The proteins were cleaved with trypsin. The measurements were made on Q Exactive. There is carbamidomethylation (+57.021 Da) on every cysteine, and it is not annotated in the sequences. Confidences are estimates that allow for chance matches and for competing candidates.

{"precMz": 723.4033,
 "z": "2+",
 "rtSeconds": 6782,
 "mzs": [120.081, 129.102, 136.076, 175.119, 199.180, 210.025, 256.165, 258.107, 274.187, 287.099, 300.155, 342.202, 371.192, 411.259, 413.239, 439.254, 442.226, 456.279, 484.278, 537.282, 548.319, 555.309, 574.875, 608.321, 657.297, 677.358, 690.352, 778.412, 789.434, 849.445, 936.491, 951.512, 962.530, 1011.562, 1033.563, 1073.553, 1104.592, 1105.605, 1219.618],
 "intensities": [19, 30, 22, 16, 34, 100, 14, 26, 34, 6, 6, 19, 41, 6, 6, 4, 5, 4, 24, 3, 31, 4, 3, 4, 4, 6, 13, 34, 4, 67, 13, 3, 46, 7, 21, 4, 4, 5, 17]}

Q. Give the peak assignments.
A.
mz,ion
175.12,y1 +R
548.32,y4 +PLY
677.36,y5 +E
778.41,y6 +T
849.45,y7 +A
962.53,y8 +I
1033.56,y9 +A
1104.59,y10 +A
1219.62,y11 +D
342.20,b3 +LLD
413.24,b4 +A
484.28,b5 +A
199.18,a2
456.28,a5
256.17,int(AAI)
258.11,int(DAA)
300.16,int(LDA)
371.19,int(LDAA)
136.08,imm Y

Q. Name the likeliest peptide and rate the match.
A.
* LLDAAIATEPLYR (prob. 99%)